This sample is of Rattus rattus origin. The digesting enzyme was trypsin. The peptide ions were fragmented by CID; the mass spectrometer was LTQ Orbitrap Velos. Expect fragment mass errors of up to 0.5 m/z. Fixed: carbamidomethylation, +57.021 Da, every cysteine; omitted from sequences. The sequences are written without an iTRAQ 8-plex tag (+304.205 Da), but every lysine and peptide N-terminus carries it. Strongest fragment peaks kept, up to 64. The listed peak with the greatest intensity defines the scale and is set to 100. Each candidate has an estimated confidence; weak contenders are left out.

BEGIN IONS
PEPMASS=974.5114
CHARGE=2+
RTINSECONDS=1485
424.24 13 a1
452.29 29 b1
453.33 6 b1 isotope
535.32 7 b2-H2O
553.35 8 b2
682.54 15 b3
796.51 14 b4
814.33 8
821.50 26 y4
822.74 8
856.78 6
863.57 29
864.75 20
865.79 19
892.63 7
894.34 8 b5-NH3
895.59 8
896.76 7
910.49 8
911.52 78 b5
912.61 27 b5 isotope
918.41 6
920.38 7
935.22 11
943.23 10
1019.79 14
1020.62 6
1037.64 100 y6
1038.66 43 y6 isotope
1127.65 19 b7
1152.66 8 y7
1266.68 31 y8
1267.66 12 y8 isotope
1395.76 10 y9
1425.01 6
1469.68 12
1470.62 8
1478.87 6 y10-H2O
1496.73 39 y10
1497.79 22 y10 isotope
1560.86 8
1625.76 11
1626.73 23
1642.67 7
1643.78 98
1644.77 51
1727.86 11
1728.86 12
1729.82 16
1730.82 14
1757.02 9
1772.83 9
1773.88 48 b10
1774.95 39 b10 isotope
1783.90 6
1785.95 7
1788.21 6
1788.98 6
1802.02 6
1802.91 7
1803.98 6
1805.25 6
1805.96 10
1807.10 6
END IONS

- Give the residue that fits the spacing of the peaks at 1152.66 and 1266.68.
  Measured gap 114.02 versus residue mass 114.04: a match to asparagine (N).

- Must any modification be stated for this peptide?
  No, nothing to report.

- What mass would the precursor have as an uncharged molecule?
  Mass (neutral) 1947.008 Da, computed as (m/z − 1.00728) × 2.

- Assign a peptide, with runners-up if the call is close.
  FTENDSEKVDR
Conf.: 0.99

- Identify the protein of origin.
  Beta-catenin-like protein 1 (Ctnnbl1, Q4V8K2, Rattus norvegicus), residues 430 to 440.

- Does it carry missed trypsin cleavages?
  The chain stayed uncut after K8, which makes 1.

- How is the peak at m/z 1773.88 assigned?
  Identity of m/z 1773.88: b10 - the first 10 residues (FTENDSEKVD), charge 1+.